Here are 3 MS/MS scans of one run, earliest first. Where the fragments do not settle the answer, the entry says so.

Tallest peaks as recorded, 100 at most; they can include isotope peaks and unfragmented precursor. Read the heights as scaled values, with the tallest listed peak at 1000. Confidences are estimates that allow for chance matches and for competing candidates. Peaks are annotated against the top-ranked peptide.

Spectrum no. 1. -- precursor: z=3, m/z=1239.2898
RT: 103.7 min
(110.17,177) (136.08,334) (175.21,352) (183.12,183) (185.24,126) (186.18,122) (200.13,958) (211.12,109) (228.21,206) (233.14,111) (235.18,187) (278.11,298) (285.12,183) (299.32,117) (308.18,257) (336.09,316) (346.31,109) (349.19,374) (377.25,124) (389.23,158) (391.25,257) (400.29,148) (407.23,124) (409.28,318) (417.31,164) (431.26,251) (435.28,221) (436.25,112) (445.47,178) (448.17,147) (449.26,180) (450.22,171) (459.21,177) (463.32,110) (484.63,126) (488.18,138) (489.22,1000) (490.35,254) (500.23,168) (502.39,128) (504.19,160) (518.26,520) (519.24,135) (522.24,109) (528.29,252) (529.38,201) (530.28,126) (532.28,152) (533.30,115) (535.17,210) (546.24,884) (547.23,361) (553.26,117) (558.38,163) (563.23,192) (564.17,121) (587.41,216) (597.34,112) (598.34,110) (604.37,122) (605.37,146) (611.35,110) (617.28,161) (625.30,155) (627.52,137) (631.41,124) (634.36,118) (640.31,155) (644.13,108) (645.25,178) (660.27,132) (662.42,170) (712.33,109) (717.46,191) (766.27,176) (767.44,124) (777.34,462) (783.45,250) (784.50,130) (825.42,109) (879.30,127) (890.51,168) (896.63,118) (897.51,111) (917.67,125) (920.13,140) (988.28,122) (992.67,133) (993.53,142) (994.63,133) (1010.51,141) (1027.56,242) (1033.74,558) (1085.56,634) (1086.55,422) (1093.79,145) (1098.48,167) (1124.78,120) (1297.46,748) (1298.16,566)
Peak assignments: y_1 at 175.21 | y_3 at 489.22 | y_4 at 604.37 | y_5 at 717.46 | y_7 at 917.67 | y_9 at 1085.56 | y_22^2 at 1297.46 | b_2 at 228.21 | b_4 at 400.29 | b_5 at 563.23 | b_6 at 662.42 | b_7 at 825.42 | b_9 at 1010.51 | y_2-H2O at 285.12 | b_2-NH3 at 211.12 | b_5-NH3 at 546.24 | b_6-NH3 at 645.25 | a_2 at 200.13 | imm H at 110.17 | imm Y at 136.08 | y_3 isotope at 490.35 | b_5-NH3 isotope at 547.23 | y_9 isotope at 1086.55
Leading candidate: NIN[+0.9840]GYVYNAIPPITHPNFEVVNYPATVLDWQR - 0.85
Modifications: deamidation on N3
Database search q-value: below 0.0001
Source protein: Uncharacterized protein (SPN3US_0069, G5DEG2)
Protein's organism: Salmonella phage
Residues the ladder does not order: N1-I2, N3-G4, N8-A9, P11-Y23, P24-A25, T26-V27, W30-Q31

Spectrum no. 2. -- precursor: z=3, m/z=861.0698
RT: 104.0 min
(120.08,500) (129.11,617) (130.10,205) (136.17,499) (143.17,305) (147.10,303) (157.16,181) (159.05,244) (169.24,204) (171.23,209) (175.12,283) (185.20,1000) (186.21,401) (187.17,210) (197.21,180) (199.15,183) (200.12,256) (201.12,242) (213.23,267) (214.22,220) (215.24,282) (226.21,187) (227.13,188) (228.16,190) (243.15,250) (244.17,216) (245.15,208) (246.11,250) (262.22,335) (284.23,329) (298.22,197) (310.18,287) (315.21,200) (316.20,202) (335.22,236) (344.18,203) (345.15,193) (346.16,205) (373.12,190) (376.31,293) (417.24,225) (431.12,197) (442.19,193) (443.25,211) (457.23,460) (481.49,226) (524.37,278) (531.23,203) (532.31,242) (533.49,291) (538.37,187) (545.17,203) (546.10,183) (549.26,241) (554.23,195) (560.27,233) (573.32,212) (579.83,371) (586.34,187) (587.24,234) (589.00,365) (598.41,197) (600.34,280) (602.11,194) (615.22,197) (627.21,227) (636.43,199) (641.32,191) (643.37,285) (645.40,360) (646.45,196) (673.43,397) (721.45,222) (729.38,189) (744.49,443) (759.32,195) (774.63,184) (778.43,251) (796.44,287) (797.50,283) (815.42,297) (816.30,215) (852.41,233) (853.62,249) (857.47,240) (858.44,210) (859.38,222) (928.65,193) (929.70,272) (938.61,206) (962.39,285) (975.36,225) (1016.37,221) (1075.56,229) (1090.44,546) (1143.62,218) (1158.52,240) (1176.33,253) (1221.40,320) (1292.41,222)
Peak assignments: y_1 at 147.10 | y_2 at 310.18 | y_3 at 457.23 | y_4 at 586.34 | y_5 at 673.43 | y_6 at 744.49 | y_7 at 815.42 | y_8 at 975.36 | y_9 at 1090.44 | y_10 at 1221.40 | b_2 at 143.17 | b_3 at 200.12 | b_5 at 549.26 | b_9 at 962.39 | b_10 at 1075.56 | b_10^2 at 538.37 | b_11^2 at 589.00 | b_12^2 at 645.40 | y_1-H2O at 129.11 | b_5-H2O at 531.23 | b_11-H2O^2 at 579.83 | b_12-H2O^2 at 636.43 | imm F at 120.08 | imm Y at 136.17
Leading candidate: AAGYE[+57.0215]LGKDITLAMDC[+57.0215]AASEFYK - 0.40; or AAGYELGK[+57.0215]DITLAMDC[+57.0215]AASEFYK - 0.35
The peaks do not settle the modification site.

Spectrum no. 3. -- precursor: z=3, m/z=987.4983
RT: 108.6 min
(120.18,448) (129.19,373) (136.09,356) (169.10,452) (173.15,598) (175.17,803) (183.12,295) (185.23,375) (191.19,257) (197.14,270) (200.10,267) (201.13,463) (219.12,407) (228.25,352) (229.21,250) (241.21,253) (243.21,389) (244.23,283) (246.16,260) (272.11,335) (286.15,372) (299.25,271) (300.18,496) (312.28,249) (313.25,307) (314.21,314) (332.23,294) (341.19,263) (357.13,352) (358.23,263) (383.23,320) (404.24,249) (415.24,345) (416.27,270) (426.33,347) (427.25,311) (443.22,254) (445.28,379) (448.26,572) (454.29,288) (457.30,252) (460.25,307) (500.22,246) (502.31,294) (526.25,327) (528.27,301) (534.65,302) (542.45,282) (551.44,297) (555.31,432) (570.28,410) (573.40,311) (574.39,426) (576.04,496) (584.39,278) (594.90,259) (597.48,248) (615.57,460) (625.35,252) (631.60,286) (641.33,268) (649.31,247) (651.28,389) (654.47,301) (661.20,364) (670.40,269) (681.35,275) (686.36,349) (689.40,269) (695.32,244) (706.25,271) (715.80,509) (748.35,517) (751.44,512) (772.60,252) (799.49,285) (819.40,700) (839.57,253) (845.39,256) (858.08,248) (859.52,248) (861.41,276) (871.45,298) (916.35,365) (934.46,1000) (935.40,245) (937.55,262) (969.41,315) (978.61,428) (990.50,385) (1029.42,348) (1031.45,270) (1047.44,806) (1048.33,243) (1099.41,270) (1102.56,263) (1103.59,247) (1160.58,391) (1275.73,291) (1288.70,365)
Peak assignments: y_1 at 175.17 | y_2 at 246.16 | y_4 at 445.28 | y_5 at 574.39 | y_6 at 661.20 | y_7 at 748.35 | y_8 at 819.40 | y_9 at 934.46 | y_10 at 1047.44 | y_11 at 1160.58 | y_12 at 1275.73 | b_2 at 219.12 | b_3 at 332.23 | b_9 at 1031.45 | b_10 at 1102.56 | b_14^2 at 751.44 | y_3-H2O at 299.25 | b_2-H2O at 201.13 | b_3-H2O at 314.21 | a_2 at 191.19 | imm F at 120.18 | y_9 isotope at 935.40 | y_10 isotope at 1048.33
Leading candidate: AFLN[+0.9840]DKLDLAQAEAIADLIDASSEQAAR - 0.65; or AFLNDKLDLAQ[+0.9840]AEAIADLIDASSEQAAR - 0.05
The peaks do not settle the modification site.

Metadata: The material is from Salmonella phage SPN3US. Experimental condition: material: cells; medium: M9CA medium with glucose. Digestion was done with trypsin. Instrument of acquisition: Orbitrap Fusion Lumos. Fragment m/z values are accurate only to about 0.5.